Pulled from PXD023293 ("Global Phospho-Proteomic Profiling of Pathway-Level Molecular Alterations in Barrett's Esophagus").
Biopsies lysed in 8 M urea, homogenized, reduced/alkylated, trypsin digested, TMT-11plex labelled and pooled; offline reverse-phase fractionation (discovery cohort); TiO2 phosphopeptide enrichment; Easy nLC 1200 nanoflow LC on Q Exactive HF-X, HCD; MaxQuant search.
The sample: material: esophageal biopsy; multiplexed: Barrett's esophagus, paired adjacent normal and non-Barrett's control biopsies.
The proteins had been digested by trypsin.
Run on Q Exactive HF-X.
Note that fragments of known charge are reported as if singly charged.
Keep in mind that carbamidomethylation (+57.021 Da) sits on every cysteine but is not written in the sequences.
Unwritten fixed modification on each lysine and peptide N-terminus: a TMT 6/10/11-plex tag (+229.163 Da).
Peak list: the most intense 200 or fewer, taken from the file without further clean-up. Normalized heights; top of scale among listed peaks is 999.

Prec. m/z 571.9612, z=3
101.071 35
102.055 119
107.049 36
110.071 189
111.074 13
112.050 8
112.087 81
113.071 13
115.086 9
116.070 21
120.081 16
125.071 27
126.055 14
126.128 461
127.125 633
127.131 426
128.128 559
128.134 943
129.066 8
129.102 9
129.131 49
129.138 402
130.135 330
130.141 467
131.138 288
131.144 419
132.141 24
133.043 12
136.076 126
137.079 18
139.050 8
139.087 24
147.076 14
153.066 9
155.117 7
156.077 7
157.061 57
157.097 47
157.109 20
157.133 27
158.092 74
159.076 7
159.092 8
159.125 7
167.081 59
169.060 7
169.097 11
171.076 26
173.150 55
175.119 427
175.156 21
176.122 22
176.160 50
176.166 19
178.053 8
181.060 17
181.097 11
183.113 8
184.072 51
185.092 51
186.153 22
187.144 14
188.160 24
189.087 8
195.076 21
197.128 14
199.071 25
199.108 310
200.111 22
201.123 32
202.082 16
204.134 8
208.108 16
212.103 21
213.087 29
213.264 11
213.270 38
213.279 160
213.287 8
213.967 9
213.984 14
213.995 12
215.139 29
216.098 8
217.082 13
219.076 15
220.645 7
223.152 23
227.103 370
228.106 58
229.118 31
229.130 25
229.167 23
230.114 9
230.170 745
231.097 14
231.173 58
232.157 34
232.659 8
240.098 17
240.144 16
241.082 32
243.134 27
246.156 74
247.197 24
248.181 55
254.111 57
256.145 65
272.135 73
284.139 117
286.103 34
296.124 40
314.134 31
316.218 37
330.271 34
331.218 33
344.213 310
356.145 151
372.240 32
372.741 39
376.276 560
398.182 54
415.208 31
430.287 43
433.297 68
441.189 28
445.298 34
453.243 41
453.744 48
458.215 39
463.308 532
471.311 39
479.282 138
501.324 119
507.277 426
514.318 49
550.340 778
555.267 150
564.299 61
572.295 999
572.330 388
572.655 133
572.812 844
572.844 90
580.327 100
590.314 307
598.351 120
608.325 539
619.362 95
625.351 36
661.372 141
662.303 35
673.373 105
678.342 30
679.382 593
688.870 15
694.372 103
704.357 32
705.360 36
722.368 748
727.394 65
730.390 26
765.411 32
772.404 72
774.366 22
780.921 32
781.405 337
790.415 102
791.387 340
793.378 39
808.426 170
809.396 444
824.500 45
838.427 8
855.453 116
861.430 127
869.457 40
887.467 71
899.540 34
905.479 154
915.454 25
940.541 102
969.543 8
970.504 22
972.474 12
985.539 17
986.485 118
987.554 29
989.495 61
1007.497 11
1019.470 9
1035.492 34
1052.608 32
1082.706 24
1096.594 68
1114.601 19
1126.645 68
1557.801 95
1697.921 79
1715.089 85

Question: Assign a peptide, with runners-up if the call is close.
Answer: {"NYTNSPEESSK": "firm, 99%"}

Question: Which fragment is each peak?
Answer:
* 128.134 = reporter
* 550.340 = y3
* 722.368 = b4
* 230.170 = intact tag
* 127.125 = reporter
* 679.382 = y4
* 376.276 = y1
* 128.128 = reporter
* 608.325 = b3
* 463.308 = y2
* 130.141 = reporter
* 126.128 = reporter
* 809.396 = b5
* 127.131 = reporter
* 507.277 = b2
* 131.144 = reporter
* 129.138 = reporter
* 227.103 = int PE
* 791.387 = b5-H2O
* 781.405 = a5
* 130.135 = reporter
* 199.108 = int PE-CO
* 344.213 = b1
* 590.314 = b3-H2O
* 131.138 = reporter
* 808.426 = y5
* 905.479 = y6
* 356.145 = int PEE
* 661.372 = y4-H2O
* 479.282 = a2
* 136.076 = immonium Y
* 102.055 = immonium E
* 694.372 = a4
* 790.415 = y5-H2O
* 580.327 = a3
* 887.467 = y6-H2O
* 167.081 = int SP-H2O
* 228.106 = int PE iso1
* 231.173 = intact tag iso1
* 184.072 = int NS-H2O
* 185.092 = int SP
* 129.131 = reporter
* 157.097 = int SP-CO
* 453.243 = y6++
* 296.124 = int SPE-H2O
* 316.218 = a1
* 1035.492 = b7
* 232.157 = y2++
* 445.298 = y2-H2O
* 704.357 = b4-H2O
* 314.134 = int SPE
* 199.071 = int ES-H2O
* 132.141 = reporter iso1
* 223.152 = y2-H2O++
* 200.111 = int PE-CO iso1
* 137.079 = immonium Y iso1
* 202.082 = int NS
* 217.082 = int ES
* 1007.497 = a7
* 189.087 = int ES-CO
* 216.098 = int TN
* 232.659 = y2++ iso1

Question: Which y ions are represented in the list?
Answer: y1, y2, y3, y4, y5 and y6.

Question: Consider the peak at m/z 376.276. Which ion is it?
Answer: Ion y1 is the peak at m/z 376.276: the last residue (K), charge 1+.

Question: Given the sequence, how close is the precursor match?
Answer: Using the theoretical m/z of 571.9614, one obtains an error of -0.3 ppm.

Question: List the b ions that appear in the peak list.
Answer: b1, b2, b3, b4, b5 and b7.